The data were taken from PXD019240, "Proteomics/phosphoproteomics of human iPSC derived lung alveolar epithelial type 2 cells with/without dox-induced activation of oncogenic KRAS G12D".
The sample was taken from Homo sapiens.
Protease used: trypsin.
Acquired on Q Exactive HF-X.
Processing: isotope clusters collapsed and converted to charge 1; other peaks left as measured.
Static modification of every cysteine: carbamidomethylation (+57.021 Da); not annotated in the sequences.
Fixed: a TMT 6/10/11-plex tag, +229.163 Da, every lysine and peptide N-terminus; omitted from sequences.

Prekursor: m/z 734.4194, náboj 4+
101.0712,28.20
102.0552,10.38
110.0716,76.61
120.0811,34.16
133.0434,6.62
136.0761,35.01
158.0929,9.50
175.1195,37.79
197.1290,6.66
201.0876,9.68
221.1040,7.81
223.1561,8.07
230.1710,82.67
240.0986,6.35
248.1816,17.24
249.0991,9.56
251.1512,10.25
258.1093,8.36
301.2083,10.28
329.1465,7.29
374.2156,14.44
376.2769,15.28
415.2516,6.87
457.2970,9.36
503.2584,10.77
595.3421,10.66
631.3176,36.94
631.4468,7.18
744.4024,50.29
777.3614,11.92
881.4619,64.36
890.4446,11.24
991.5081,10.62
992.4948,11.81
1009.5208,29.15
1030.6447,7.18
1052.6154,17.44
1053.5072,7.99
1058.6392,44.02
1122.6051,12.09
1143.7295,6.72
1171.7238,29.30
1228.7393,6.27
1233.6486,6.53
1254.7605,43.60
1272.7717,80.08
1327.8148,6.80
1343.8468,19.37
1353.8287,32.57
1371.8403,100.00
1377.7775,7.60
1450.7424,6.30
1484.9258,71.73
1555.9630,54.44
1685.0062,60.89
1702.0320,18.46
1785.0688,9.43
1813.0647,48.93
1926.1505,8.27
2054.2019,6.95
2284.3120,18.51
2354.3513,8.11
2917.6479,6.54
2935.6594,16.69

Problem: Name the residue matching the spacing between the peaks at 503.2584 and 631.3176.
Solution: Between the peaks lies a gap of 128.0592, matching glutamine (Q), for which the residue mass is 128.0586.

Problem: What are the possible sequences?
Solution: ANATNKLTVIAEQIQHLQEQAR
How sure: very strong

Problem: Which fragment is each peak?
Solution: 101.0712 = Imm-Q; 102.0552 = Imm-E; 110.0716 = Imm-H; 158.0929 = y1-NH3; 175.1195 = y1; 201.0876 = internal-AE; 223.1561 = internal-HL-CO; 230.1710 = cleaved tag; 240.0986 = internal-EQ-H2O; 251.1512 = internal-HL; 258.1093 = internal-EQ; 301.2083 = b1; 329.1465 = internal-AEQ; 374.2156 = y3; 415.2516 = b2; 503.2584 = y4; 631.3176 = y5; 744.4024 = y6; 881.4619 = y7; 991.5081 = y8-H2O; 992.4948 = y8-NH3; 1009.5208 = y8; 1030.6447 = a6; 1058.6392 = b6; 1122.6051 = y9; 1143.7295 = a7; 1171.7238 = b7; 1233.6486 = y10-NH3; 1254.7605 = b8-H2O; 1272.7717 = b8; 1343.8468 = a9; 1353.8287 = b9-H2O; 1371.8403 = b9; 1450.7424 = y12; 1484.9258 = b10; 1555.9630 = b11; 1685.0062 = b12; 1785.0688 = a13; 1813.0647 = b13; 1926.1505 = b14; 2054.2019 = b15

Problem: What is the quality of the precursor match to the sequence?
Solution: Against the calculated m/z of 734.4186, the error is +1.1 ppm.

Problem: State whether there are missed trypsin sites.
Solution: Yes, 1; the enzyme did not cut after K6.